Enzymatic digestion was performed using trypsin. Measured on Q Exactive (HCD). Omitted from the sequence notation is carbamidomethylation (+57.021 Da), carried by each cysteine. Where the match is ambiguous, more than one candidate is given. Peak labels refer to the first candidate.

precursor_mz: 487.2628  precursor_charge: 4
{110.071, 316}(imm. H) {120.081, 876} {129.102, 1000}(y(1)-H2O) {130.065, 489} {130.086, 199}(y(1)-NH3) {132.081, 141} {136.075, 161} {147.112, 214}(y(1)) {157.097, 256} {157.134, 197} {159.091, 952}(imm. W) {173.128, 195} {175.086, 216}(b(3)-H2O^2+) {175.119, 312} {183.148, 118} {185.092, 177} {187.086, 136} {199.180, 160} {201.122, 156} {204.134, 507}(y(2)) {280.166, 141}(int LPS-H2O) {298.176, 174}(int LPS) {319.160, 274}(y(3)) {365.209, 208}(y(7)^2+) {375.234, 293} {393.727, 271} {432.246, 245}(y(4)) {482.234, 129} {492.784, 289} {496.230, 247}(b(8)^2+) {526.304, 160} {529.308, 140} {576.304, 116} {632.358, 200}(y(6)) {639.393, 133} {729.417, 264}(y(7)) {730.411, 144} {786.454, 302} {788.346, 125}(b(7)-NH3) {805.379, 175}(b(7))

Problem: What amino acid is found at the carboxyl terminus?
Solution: Lysine [K].

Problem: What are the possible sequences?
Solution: {"QTHHVMAWLLPSILDGK": "very strong"}

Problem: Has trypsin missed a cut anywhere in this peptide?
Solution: There are none.

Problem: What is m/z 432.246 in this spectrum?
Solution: The ion observed at m/z 432.246 is y(4). It represents the last 4 residues (LDGK), charge 1+.